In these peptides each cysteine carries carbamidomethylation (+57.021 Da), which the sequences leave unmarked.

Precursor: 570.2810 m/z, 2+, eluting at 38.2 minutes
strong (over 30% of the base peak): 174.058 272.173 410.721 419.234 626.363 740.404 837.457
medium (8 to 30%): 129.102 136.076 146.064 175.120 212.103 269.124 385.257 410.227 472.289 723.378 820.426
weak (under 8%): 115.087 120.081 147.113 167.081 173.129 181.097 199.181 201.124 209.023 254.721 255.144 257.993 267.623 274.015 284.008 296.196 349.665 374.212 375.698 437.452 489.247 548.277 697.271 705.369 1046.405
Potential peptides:
- [+42.0106]-MEPNGPSLPR (secure)
Modifications: acetylation on the N-terminus | Formula: C48H78N14O16S | Theoretical neutral mass: 1138.5441 Da | Precursor mass error: +2.9 ppm | Intensity explained: 80% | From protein: Oxysterol-binding protein-related protein 5 (OSBPL5, Q9H0X9) | Observed mass: 1138.547 Da
Annotated peaks: 146.064 a1; 173.129 internal SL-CO; 174.058 b1; 175.120 y1; 201.124 internal SL; 212.103 internal PN; 255.144 y2-NH3; 269.124 internal PNG; 272.173 y2; 385.257 y3; 410.227 y8-H2O 2+; 410.721 y8-NH3 2+; 419.234 y8 2+; 472.289 y4; 626.363 y6; 723.378 y7-NH3; 740.404 y7; 820.426 y8-NH3; 837.457 y8

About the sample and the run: The sample was obtained from Homo sapiens. Tandem mass spectra were obtained by HCD.